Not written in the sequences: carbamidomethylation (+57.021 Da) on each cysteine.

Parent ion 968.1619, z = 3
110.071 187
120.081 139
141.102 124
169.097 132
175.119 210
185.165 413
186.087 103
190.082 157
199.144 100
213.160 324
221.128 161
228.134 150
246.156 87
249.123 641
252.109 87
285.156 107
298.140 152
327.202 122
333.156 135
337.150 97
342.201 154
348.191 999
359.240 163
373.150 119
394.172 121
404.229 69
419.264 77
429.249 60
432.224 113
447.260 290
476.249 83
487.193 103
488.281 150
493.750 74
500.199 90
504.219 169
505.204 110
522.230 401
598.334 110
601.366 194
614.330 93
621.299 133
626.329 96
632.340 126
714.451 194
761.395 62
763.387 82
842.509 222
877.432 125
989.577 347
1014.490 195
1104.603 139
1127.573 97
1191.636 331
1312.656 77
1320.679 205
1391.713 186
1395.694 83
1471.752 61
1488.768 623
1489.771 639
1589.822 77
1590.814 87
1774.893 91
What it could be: {"IVEFHHNHIGQTPAESDFQLLEIAR isolated at M+1": "probable"}
Theoretical neutral mass: 2900.4569 Da
Cleavages seen: 21 of 24
Protein's organism: Homo sapiens
Order not shown by the fragments: I1-V2, F4-H5, G10-Q11
Peak annotations: 110.071 imm H; 120.081 imm F; 141.102 internal-PA-CO; 169.097 internal-PA; 175.119 y1; 185.165 a2; 186.087 internal-GQ; 213.160 b2; 246.156 y2; 252.109 internal-HN; 298.140 internal-PAE; 342.201 b3; 359.240 y3; 488.281 y4; 500.199 internal-PAESD; 598.334 a5; 601.366 y5; 626.329 b5; 714.451 y6; 763.387 b6; 842.509 y7; 877.432 b7; 989.577 y8; 1014.490 b8; 1104.603 y9; 1127.573 b9; 1191.636 y10; 1312.656 b11; 1320.679 y11; 1391.713 y12; 1395.694 b12-H2O; 1471.752 y13-NH3; 1488.768 y13; 1489.771 y13+i; 1589.822 y14; 1590.814 y14+i; 1774.893 y16

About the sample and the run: The origin of the sample is Homo sapiens. Sample details: clinical group: histologically normal; time: adult; material: liver; extract: basic reversed-phase peptide fractionation; method: basic reversed-phase fractionation, LTQ Orbitrap Elite; fraction: 19. Proteolytic enzyme: trypsin. Fragmentation type: HCD.